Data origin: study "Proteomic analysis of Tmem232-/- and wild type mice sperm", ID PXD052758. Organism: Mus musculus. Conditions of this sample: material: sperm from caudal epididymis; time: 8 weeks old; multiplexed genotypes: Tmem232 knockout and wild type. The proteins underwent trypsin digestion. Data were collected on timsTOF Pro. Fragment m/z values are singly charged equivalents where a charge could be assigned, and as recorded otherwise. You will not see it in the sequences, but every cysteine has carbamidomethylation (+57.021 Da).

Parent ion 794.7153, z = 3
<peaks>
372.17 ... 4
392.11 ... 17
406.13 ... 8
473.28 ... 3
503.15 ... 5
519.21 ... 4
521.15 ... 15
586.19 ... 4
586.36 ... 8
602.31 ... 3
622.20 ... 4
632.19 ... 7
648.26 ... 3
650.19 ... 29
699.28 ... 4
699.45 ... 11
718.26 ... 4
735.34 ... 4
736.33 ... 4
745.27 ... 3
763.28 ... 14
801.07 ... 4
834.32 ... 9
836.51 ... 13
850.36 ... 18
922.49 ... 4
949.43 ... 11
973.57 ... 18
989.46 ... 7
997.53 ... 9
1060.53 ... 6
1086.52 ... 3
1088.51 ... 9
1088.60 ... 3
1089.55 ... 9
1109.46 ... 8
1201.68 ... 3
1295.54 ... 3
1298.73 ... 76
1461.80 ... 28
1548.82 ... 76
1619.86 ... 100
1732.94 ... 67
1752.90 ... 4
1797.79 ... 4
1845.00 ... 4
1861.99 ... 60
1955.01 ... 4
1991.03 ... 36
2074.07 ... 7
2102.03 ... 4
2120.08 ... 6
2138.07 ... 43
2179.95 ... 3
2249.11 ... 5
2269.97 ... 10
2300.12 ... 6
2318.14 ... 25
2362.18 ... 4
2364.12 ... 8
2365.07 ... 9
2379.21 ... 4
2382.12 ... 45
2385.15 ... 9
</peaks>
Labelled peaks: 473.28 y4, 586.36 y5, 699.45 y6, 836.51 y7, 973.57 y8, 1088.60 y9, 1201.68 y10, 1298.73 y11, 1461.80 y12, 1548.82 y13, 1619.86 y14, 1732.94 y15, 1861.99 y16, 1991.03 y17, 2138.07 y18, 392.11 b3, 521.15 b4, 650.19 b5, 763.28 b6, 834.32 b7, 922.49 y16-H2O²⁺, 2074.07 y18-CH4SO, 2120.08 y18-H2O, 1060.53 y18-H2O²⁺, 2249.11 y19-H2O, 503.15 b4-H2O, 632.19 b5-H2O, 699.28 b6-CH4SO, 745.27 b6-H2O, 622.20 a5, 2382.12 precursor, 372.17 internal-EEL, 406.13 internal-EM[+15.9949]E, 519.21 internal-M[+15.9949]EEL
First choice: DEM[+15.9949]EELASYPLDHHLIQLGR (confidence 99%)
PTMs: oxidation on M3
Formula: C103H160N28O35S
Precursor error: -3.4 ppm
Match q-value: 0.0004
Species: Mus musculus
Order not shown by the fragments: D1-E2, Q17-R20